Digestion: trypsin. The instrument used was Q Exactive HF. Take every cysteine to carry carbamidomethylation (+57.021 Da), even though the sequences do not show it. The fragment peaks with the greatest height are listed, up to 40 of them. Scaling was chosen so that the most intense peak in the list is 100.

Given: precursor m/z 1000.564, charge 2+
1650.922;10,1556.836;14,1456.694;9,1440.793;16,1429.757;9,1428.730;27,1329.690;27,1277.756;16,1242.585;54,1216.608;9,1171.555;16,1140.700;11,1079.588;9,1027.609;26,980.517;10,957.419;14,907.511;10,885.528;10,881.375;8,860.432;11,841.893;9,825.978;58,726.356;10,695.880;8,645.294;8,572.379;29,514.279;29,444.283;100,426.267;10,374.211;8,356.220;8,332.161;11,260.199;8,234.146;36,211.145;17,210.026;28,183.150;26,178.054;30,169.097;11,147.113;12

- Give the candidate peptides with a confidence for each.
  VSYPIYHIENIVKPISK
How sure: 99%

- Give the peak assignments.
  y1 = 147.113; b2-H2O = 169.097; internal PI-CO = 183.150; internal PI = 211.145; y2 = 234.146; b3-H2O = 332.161; internal YPI = 374.211; y4-H2O = 426.267; y4 = 444.283; y5 = 572.379; y14^2 = 825.978; b7 = 860.432; y15^2 = 907.511; y9 = 1027.609; y10 = 1140.700; b10 = 1216.608; y11 = 1277.756; b11 = 1329.690; b12 = 1428.730; y12 = 1440.793; b13 = 1556.836

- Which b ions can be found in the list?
  b7, b10, b11, b12 and b13.

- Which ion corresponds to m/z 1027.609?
  The peak at m/z 1027.609 belongs to y9, i.e. the last 9 residues (ENIVKPISK), charge 1+.